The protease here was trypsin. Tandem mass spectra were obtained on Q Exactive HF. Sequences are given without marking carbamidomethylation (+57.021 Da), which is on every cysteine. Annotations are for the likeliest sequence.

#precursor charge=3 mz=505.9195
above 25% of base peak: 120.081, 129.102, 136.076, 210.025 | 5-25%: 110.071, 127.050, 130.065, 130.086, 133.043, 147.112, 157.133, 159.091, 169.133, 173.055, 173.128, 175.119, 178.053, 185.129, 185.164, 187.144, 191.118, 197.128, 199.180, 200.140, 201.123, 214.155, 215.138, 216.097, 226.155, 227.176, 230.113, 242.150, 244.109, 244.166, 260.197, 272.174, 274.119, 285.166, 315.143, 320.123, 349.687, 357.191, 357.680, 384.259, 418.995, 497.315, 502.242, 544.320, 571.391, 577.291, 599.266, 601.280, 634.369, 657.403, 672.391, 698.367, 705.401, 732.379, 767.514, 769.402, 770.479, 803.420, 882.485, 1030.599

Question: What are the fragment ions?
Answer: imm H (110.071) | imm F (120.081) | y_1-H2O (129.102) | y_1-NH3 (130.086) | y_1 (147.112) | imm W (159.091) | b_2 (173.055) | int. AGW (315.143) | b_3 (320.123) | y_6++ (349.687) | int. GWI (357.191) | y_4 (502.242) | y_6-CH4SO (634.369) | y_6 (698.367) | y_7-CH4SO (705.401) | y_7 (769.402) | y_8 (882.485)

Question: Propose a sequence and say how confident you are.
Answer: GDFAGWIAPVHAM(+15.99)K
Assignment confidence: 0.99

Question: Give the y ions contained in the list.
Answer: y1, y4, y6, y7 and y8.

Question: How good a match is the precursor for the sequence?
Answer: Using the theoretical m/z of 505.9186, one obtains an error of +1.7 ppm.

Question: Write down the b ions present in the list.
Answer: b2 and b3.

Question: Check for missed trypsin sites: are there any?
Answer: No missed cleavages.